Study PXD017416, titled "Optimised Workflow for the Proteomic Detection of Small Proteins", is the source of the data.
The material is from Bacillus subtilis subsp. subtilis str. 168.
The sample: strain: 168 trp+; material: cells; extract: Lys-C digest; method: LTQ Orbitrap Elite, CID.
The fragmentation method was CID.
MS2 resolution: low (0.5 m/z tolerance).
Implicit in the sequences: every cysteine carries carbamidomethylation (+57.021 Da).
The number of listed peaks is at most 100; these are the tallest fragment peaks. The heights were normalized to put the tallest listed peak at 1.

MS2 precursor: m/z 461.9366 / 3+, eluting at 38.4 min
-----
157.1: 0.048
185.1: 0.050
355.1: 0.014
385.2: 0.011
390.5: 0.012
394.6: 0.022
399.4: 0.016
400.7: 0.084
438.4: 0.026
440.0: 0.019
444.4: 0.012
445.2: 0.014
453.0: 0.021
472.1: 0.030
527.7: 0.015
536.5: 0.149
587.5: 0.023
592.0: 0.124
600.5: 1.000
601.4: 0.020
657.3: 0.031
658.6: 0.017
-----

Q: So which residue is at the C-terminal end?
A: Lysine (K)

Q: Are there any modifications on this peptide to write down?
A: No reportable modification.

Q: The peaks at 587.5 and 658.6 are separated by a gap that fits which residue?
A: It works out to 71.1, which fits alanine (A) (residue mass 71.0).

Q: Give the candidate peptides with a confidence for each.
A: ALQERQAELVVK [very high]

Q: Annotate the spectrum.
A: 587.5 = y(5), 658.6 = y(6), 472.1 = y(8)++, 536.5 = y(9)++, 600.5 = y(10)++, 400.7 = y(10)+++, 657.3 = y(11)++, 438.4 = y(11)+++, 185.1 = b(2)